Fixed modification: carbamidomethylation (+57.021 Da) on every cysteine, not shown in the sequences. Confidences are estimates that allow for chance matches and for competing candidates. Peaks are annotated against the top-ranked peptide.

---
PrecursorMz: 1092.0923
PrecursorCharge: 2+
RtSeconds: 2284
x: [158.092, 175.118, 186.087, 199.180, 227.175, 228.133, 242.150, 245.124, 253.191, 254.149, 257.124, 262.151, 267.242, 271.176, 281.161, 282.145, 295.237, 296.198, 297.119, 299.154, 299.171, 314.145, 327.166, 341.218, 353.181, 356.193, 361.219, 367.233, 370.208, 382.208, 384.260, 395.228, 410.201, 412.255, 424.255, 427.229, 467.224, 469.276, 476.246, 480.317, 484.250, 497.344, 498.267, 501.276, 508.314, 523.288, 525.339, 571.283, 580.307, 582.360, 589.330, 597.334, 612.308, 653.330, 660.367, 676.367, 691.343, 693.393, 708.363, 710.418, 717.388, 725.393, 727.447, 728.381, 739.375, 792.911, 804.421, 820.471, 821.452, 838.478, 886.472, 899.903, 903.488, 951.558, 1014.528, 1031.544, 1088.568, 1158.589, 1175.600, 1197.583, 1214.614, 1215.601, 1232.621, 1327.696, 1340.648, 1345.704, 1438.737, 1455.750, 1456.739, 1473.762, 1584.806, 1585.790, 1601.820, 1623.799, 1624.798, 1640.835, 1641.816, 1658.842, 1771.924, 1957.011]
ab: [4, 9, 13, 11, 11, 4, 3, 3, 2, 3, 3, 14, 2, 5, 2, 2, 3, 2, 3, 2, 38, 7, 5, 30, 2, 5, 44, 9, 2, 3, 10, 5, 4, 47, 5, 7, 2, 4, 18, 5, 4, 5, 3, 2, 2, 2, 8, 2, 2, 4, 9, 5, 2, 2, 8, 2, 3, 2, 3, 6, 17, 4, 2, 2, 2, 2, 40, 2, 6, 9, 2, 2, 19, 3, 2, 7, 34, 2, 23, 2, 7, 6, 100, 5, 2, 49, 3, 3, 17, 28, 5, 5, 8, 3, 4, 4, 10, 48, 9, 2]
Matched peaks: 158.092 (y1-NH3), 175.118 (y1), 186.087 (internal NA), 199.180 (a2), 227.175 (b2), 228.133 (internal IN), 242.150 (internal QL), 245.124 (y2-NH3), 257.124 (internal QQ), 262.151 (y2), 299.171 (internal INA), 314.145 (internal GQQ), 341.218 (b3), 356.193 (internal NALG), 361.219 (y3), 370.208 (internal QQL), 384.260 (a4), 395.228 (b4-NH3), 412.255 (b4), 427.229 (internal LGQQ), 476.246 (y4), 497.344 (a5), 508.314 (b5-NH3), 525.339 (b5), 582.360 (b6), 589.330 (y5), 660.367 (y6), 693.393 (b7-NH3), 710.418 (b7), 717.388 (y7), 728.381 (y15-H2O^2+), 804.421 (y8), 820.471 (b8-H2O), 821.452 (b8-NH3), 838.478 (b8), 886.472 (y18^2+), 903.488 (y9), 951.558 (b9), 1014.528 (y10-NH3), 1031.544 (y10), 1088.568 (y11), 1175.600 (y12), 1214.614 (y13-H2O), 1215.601 (y13-NH3), 1232.621 (y13), 1327.696 (y14-H2O), 1345.704 (y14), 1455.750 (y15-H2O), 1456.739 (y15-NH3), 1473.762 (y15), 1584.806 (y16-NH3), 1601.820 (y16), 1640.835 (y17-H2O), 1641.816 (y17-NH3), 1658.842 (y17), 1771.924 (y18), 1957.011 (y20)
Match: IINALGQQLGSGQVSGAIDVSR [confident]
Modifications: none | Error: -0.3 ppm | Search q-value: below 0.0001 | Protein: Peptidase family M4, thermolysin (Fjoh_0886, A5FLJ5) | Species: Flavobacterium johnsoniae | Precursor neutral mass: 2182.170 Da | Residues whose order the peaks leave open: none

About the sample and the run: Organism(s): Flavobacterium johnsoniae UW101. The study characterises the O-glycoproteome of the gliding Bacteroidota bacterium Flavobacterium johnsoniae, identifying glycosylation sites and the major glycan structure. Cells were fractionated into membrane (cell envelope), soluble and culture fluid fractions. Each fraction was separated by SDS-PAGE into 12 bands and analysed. Sample conditions: strain: UW101; extract: SDS-PAGE gel bands, trypsin digest. Enzymatic digestion was performed using trypsin. MS used: Orbitrap Fusion Lumos.